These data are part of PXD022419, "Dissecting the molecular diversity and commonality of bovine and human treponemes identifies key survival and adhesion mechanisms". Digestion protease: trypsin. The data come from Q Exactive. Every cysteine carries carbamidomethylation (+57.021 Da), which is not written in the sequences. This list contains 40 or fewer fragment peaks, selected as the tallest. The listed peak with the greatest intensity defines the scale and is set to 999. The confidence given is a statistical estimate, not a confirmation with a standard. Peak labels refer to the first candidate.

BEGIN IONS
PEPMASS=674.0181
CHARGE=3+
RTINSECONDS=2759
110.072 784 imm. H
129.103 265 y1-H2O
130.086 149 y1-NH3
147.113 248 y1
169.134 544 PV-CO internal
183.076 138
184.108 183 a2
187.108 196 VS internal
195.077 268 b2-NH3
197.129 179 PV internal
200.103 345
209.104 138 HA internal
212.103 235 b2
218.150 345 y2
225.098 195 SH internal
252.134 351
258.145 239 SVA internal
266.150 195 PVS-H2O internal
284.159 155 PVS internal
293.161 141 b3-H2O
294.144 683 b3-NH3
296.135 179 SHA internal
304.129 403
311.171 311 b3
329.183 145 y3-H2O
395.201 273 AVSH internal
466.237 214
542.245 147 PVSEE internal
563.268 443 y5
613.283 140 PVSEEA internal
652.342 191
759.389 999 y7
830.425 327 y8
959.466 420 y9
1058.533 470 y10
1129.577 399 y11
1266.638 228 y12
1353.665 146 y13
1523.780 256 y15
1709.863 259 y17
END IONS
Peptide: NPVSVAVSHAVEAPVSEEAK
Conf.: 99%
Calculated mass: 2019.0273 Da | Error: +2.6 ppm | Intensity explained: 86% | Backbone bonds with an ion: 13 of 19 | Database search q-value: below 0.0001 | Source protein: Flagellar filament outer layer protein (flaA, A0A0B7GZY3) | Measured neutral mass: 2019.032 Da